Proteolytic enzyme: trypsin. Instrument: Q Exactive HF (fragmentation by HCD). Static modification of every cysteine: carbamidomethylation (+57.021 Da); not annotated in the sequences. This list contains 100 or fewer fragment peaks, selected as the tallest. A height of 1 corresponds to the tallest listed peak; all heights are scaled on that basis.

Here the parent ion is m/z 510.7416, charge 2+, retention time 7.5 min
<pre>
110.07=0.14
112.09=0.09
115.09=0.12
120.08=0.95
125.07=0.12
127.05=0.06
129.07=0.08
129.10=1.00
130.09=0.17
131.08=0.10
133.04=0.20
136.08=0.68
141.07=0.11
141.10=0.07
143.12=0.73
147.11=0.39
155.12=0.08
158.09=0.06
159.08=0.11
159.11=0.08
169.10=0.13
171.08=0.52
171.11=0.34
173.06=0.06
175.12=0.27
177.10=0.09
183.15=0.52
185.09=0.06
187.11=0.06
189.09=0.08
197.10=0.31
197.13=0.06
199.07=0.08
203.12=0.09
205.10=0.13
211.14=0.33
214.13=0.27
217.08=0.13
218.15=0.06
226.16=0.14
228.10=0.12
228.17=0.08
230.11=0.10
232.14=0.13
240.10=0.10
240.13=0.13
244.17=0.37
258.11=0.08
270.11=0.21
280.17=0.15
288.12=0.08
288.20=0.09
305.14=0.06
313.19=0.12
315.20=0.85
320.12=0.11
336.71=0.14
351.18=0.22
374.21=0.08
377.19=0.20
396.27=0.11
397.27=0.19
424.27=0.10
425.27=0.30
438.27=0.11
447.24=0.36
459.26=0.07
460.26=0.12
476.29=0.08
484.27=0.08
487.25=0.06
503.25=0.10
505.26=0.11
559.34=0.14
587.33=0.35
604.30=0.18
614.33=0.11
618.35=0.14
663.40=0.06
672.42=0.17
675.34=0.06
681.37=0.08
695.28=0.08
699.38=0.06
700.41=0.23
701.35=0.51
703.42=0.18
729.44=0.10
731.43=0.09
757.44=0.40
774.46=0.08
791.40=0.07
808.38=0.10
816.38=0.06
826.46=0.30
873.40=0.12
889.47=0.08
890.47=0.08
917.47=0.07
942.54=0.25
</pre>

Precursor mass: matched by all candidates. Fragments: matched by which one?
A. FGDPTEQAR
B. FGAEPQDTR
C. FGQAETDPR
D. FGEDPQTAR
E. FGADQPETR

The answer is A, FGDPTEQAR. The counts of b and y ions that match are 10 for A, 4 for B, 4 for C, 4 for D and 4 for E.

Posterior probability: 99%
Marked peaks: Imm-F at 120.08, y6 at 701.35, y1 at 175.12, y6++ at 351.18, y5 at 604.30, b2 at 205.10, y8 at 873.40, b3 at 320.12, y4 at 503.25, Imm-R-NH3 at 112.09, a2 at 177.10, y3 at 374.21, y7 at 816.38, y1-NH3 at 158.09